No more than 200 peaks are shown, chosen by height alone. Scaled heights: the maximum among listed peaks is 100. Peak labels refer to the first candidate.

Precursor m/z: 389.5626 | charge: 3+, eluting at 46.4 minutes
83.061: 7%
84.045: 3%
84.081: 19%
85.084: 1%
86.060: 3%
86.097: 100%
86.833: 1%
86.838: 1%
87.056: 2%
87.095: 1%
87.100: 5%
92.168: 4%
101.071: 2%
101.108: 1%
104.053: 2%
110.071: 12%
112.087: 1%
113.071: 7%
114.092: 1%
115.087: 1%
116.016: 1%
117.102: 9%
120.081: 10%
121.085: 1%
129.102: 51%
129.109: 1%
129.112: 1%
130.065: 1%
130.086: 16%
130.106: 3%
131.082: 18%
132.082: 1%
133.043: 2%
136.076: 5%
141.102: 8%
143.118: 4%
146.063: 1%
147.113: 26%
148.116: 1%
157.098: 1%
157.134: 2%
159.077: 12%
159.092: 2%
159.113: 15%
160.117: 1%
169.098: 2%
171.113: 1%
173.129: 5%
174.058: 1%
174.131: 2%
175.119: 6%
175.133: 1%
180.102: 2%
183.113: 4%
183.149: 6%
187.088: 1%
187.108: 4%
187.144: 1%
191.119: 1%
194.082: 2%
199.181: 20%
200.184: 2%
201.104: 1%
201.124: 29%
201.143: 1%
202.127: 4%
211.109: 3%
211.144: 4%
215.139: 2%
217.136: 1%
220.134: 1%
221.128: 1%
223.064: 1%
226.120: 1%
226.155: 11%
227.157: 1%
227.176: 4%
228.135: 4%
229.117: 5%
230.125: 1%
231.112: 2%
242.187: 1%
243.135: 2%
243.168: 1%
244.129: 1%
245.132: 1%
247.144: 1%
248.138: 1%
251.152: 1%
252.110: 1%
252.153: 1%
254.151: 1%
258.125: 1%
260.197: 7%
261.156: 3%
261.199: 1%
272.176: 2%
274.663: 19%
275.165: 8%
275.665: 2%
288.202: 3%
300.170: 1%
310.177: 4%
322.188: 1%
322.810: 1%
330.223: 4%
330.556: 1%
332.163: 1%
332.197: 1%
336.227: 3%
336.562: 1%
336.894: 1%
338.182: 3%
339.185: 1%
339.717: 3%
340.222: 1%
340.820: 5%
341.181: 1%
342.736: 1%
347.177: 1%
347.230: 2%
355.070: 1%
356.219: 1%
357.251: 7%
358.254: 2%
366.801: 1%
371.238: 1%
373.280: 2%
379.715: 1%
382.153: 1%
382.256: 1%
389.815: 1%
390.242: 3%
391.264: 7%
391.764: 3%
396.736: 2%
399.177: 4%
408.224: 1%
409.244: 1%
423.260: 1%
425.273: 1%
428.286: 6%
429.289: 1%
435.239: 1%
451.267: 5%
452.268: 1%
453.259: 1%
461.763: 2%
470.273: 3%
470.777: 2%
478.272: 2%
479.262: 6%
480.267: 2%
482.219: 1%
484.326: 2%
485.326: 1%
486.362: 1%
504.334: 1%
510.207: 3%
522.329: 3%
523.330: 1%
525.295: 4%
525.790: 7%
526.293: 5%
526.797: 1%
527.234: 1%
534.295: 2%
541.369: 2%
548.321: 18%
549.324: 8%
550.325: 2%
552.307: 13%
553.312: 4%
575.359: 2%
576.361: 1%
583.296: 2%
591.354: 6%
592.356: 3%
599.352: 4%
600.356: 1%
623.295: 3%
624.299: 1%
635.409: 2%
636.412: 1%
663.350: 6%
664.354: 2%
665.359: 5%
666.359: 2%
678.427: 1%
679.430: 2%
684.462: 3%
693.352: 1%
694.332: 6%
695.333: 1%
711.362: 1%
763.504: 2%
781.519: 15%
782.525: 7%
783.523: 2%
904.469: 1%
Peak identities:
147.113	y1+ +K
260.197	y2+ +L
357.251	y3+ +P
428.286	y4+ +A
541.369	y5+ +I
678.427	y6+ +H
339.717	y6++
396.736	y7++ +N
470.273	y8++ +F
534.295	y9++ +Q
228.135	b2+ +VQ
129.102	y1-H2O+
130.086	y1-NH3+
242.187	y2-H2O+
243.168	y2-NH3+
461.763	y8-NH3++
525.790	y9-NH3++
211.109	b2-NH3+
322.188	HIA internal
399.177	FNH internal
527.234	QFNH internal
84.045	imm Q-NH3
84.081	imm K-NH3
86.097	imm L/I
87.056	imm N
101.071	imm Q
101.108	imm K
110.071	imm H
120.081	imm F
85.084	imm K-NH3 M+1
121.085	imm F M+1
148.116	y1+ M+1
261.199	y2+ M+1
340.222	y6++ M+1
358.254	y3+ M+1
429.289	y4+ M+1
470.777	y8++ M+1
526.293	y9-NH3++ M+1
526.797	y9-NH3++ M+2
Best candidate: VQFNHIAPLK [firm, 99%]
Chemical formula: C55H87N15O13 | Monoisotopic mass: 1165.6608 Da | Mass error: +4.4 ppm | Share of listed intensity explained: 38% | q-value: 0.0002 | Organism: Mus musculus | Neutral mass: 1165.666 Da | Order not fixed by the main ion series: none

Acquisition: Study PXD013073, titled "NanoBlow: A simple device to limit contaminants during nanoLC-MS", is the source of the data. Species sampled: Mus musculus. Sample details: material: brain tryptic digest; dose: 100 ng peptide injected. The digest was prepared with trypsin. Precursors were fragmented using HCD; instrument: Q Exactive.